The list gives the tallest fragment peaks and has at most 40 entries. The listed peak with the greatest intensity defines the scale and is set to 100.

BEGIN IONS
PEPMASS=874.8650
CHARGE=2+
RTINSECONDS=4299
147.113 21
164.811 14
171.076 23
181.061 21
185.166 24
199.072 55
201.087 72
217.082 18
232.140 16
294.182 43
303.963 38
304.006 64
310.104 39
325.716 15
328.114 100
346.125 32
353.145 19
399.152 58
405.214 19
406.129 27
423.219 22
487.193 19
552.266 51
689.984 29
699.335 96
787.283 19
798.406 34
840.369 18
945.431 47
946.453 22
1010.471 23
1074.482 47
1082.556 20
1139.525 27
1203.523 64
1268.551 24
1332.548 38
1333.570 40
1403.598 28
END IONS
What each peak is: 147.113 = y1; 199.072 = b2-H2O; 201.087 = EA internal; 217.082 = b2; 294.182 = y2; 328.114 = b3-H2O; 346.125 = b3; 399.152 = b4-H2O; 405.214 = y3-H2O; 406.129 = EEM(ox) internal; 423.219 = y3; 552.266 = y4; 699.335 = y5; 798.406 = y6; 945.431 = y7; 1074.482 = y8; 1139.525 = y9-CH4SO; 1203.523 = y9; 1332.548 = y10; 1403.598 = y11
ID: ESEAEEEM(ox)VFEEFK
Estimated confidence: 99%
PTMs: oxidation on M8; Formula: C75H109N15O31S; Calculated mass: 1747.7135 Da; Source protein: S-arrestin (saga, Q6NUV2); Position in protein: 357-370; Order not fixed by the main ion series: E1-S2

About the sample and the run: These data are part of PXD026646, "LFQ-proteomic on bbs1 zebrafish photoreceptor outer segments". Organism of origin: Danio rerio. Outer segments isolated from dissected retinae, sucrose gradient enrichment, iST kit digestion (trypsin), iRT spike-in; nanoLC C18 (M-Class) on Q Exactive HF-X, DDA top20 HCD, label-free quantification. The sample: material: photoreceptor outer segments (retina); genotype: wild type sibling; time: adult, 5 months; extract: sucrose gradient enriched outer segments. The proteins had been digested by trypsin. Method used for fragmentation: HCD.